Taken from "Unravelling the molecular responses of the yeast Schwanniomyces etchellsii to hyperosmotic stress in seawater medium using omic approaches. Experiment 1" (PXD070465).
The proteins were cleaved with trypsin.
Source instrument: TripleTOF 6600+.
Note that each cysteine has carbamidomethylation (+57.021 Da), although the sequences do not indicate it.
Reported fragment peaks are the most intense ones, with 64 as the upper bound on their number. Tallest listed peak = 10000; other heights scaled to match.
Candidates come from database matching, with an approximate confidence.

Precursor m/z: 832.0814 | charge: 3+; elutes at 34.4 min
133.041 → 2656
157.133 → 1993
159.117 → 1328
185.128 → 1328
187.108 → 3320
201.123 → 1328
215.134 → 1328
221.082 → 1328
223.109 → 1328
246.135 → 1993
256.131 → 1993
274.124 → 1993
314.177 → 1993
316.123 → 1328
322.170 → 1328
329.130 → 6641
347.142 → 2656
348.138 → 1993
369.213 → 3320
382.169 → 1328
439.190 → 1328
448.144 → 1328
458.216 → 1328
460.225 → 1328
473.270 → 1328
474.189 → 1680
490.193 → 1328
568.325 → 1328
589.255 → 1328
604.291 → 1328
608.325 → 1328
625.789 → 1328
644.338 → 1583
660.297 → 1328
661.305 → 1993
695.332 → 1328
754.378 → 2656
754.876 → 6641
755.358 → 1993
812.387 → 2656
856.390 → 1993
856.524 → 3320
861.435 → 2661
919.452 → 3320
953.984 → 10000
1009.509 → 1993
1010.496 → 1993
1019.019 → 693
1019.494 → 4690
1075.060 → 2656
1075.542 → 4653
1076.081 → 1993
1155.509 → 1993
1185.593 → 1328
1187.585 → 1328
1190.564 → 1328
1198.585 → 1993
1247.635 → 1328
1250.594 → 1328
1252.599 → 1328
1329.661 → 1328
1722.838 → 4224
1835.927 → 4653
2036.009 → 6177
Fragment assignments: [(133.041, "C(cam) immonium"), (187.108, "b2"), (329.130, "b3-H2O"), (347.142, "b3"), (460.225, "b4"), (473.270, "y4"), (589.255, "b5"), (660.297, "b6"), (754.378, "y12++"), (861.435, "y14++"), (1009.509, "y17-NH3++"), (1247.635, "y10")]
Putative IDs:
#1 VSCIEALVDPYFDELRNPQTK (90%)
Modifications: only the fixed ones; Error: +0.6 ppm; Explained intensity: 20%; Observed mass: 2493.222 Da